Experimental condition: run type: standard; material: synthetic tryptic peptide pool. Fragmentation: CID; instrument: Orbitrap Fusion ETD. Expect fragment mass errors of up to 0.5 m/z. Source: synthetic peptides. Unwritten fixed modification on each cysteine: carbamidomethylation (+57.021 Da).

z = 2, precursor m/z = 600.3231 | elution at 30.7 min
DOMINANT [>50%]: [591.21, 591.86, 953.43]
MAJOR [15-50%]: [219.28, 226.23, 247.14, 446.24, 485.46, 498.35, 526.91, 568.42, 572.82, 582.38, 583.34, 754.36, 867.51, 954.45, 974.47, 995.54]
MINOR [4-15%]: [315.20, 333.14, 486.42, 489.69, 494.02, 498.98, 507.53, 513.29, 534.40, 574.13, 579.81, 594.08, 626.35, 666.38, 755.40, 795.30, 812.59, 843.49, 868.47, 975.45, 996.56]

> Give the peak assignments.
y3 = 333.14; y4 = 446.24; y5 = 574.13; y7 = 843.49; y9 2+ = 507.53; b5 = 513.29; b6 = 626.35; b7 = 754.36; b8 = 867.51; b9 = 995.54; b10 2+ = 526.91; y3-H2O = 315.20; b9 2+ or y9-H2O 2+ = 498.35; parent-H2O 2+ = 591.21; b7 isotope = 755.40; b8 isotope = 868.47; b9 isotope = 996.56

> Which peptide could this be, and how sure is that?
GEAVRLQLQGE
Probability correct: 0.99

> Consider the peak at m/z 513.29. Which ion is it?
That's b5 at m/z 513.29, in other words the first 5 residues (GEAVR), charge 1+.